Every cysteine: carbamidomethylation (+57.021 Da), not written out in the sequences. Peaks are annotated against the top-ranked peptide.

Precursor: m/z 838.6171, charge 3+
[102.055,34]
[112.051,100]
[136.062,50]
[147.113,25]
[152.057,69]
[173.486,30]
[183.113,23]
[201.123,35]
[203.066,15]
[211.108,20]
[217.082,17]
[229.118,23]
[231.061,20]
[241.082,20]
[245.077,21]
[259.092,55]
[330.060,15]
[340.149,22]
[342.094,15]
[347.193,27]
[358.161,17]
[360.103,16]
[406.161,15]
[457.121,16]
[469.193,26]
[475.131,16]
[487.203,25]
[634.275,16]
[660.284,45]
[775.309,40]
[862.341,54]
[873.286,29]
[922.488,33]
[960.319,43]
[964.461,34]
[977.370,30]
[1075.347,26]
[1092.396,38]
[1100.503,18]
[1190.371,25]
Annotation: y1 +K = 147.113, y3 +AE = 347.193, y7 = 873.286, y8 +S = 960.319, y9 +D = 1075.347, y10 +D = 1190.371, b2 +EV = 229.118, b3 +E = 358.161, b4 +E = 487.203, b5 +F = 634.275, y6-H3PO4 = 660.284, y7-H3PO4 = 775.309, y8-H3PO4 = 862.341, y9-H3PO4 = 977.370, y10-H3PO4 = 1092.396, b2-H2O = 211.108, b3-H2O = 340.149, b4-H2O = 469.193, a1 = 102.055, a2 = 201.123, internal-DS = 203.066, internal-SE = 217.082, internal-DD = 231.061, internal-EE-H2O = 241.082, internal-ED = 245.077, internal-EE = 259.092, internal-EDD-H2O = 342.094, internal-EDD = 360.103, internal-EEF = 406.161, internal-EDDD = 475.131
Match: EVEEFSEDDDEDDSDDS[+79.9663]EAEK, probability 95%
Monoisotopic mass: 2512.8286 Da
Mass error: +0.3 ppm
Cleavages seen: 10 of 20
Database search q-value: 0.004
Source protein: WW domain-binding protein 11 (WBP11, Q9Y2W2)
Location: 348-368

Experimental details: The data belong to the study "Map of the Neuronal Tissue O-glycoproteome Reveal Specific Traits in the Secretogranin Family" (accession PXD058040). Species of origin: Homo sapiens. Recorded for this sample: strain: SH-SY5Y; material: conditioned culture medium (secretome); genotype: wild type; medium: serum-free RPMI. The peptides result from digestion with trypsin. The peptide ions were fragmented by HCD; the mass spectrometer was Orbitrap Fusion.